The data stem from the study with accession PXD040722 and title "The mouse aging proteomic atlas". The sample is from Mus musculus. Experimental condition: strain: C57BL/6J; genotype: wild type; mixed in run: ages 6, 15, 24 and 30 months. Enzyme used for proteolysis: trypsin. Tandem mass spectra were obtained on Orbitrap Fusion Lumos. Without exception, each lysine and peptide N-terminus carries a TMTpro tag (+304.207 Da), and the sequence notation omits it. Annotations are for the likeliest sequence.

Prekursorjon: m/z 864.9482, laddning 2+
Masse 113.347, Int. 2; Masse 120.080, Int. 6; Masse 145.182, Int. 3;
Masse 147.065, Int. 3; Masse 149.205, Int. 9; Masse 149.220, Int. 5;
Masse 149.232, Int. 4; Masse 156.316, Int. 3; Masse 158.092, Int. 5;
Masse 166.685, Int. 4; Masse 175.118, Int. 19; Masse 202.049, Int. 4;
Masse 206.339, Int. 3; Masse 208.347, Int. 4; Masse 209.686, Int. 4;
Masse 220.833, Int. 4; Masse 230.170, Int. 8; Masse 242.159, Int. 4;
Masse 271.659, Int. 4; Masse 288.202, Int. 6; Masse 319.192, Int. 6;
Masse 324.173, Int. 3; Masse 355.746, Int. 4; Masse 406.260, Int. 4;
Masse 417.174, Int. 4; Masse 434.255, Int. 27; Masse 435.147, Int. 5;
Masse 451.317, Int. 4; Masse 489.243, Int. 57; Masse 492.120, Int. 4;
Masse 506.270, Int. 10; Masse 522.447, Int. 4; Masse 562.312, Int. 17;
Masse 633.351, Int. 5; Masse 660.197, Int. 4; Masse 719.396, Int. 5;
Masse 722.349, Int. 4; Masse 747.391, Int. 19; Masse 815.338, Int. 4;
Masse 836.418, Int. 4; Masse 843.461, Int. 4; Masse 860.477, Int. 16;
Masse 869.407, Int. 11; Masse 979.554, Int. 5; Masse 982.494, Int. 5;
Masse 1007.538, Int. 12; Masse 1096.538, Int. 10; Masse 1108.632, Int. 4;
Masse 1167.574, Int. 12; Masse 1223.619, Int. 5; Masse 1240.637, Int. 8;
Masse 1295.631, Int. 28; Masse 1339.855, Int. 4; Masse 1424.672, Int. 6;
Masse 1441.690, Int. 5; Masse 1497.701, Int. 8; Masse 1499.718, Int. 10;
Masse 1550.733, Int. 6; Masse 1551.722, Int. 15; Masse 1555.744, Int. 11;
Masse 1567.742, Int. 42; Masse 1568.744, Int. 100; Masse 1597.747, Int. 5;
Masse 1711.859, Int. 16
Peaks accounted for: 175.118 y1 +R, 288.202 y2 +L, 506.270 y3 +W(+31.99), 722.349 y5 +SE, 869.407 y6 +F, 982.494 y7 +L, 1096.538 y8 +N, 1167.574 y9 +A, 1295.631 y10 +Q, 434.255 b1 +E, 562.312 b2 +Q, 633.351 b3 +A, 747.391 b4 +N, 860.477 b5 +L, 1007.538 b6 +F, 1223.619 b8 +SE, 1441.690 b9 +W(+31.99), 158.092 y1-17, 489.243 y3-17, 1424.672 b9-17, 406.260 a1, 719.396 a4, 979.554 a6, 435.147 internal SEW(+31.99), 120.080 F immonium
First choice: EQANLFSEW(+31.99)LR
P(correct): 90%
Modified residues: dioxidation on W9 | Elemental formula: C71[13C]7H118N18[15N]2O24 | Monoisotopic mass: 1727.8803 Da | Error: +0.9 ppm | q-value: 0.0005 | Protein's organism: Mus musculus | Order not shown by the fragments: S7-E8